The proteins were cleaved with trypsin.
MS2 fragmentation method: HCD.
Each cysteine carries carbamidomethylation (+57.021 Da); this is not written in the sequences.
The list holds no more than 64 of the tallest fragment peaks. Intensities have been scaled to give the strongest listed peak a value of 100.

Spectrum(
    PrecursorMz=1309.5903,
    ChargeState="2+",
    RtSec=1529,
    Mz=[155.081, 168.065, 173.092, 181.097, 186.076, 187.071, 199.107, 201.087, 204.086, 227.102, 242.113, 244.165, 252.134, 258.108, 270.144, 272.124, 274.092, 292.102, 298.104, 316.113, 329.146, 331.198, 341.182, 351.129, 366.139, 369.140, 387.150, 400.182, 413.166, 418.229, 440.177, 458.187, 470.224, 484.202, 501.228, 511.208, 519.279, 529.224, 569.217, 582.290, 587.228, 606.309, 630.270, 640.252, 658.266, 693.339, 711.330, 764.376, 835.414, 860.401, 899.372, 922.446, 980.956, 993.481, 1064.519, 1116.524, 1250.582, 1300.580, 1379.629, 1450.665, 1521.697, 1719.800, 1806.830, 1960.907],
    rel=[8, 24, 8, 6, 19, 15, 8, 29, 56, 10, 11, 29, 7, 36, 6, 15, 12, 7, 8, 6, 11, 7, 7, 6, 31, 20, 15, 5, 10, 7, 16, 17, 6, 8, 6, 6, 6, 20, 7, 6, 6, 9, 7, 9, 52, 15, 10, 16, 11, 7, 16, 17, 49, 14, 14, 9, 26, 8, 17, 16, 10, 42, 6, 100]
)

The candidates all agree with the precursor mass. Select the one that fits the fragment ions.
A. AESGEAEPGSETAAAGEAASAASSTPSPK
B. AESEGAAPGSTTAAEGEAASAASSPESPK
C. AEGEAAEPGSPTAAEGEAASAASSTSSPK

C

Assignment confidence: high
Annotation:
  155.081 int PG
  173.092 a2
  181.097 int PT-H2O
  187.071 int EG
  199.107 int PT
  201.087 b2
  227.102 int EP
  242.113 int PGS
  244.165 y2
  252.134 int PTA-H2O
  258.108 b3
  270.144 int PTA
  272.124 int EAA
  298.104 int EGE-H2O
  316.113 int EGE
  329.146 int GEAA
  331.198 y3
  341.182 int PTAA
  369.140 b4-H2O
  387.150 b4
  418.229 y4
  440.177 b5-H2O
  458.187 b5
  470.224 int PTAAE
  501.228 a6
  511.208 b6-H2O
  519.279 y5
  529.224 b6
  606.309 y6
  630.270 a7
  640.252 b7-H2O
  658.266 b7
  693.339 y7
  764.376 y8
  835.414 y9
  860.401 y19++
  899.372 b10
  922.446 y10
  980.956 y22++
  993.481 y11
  1064.519 y12
  1116.524 y25++
  1250.582 y14
  1300.580 precursor-H2O++
  1379.629 y15
  1450.665 y16
  1521.697 y17
  1719.800 y19
  1806.830 y20
  1960.907 y22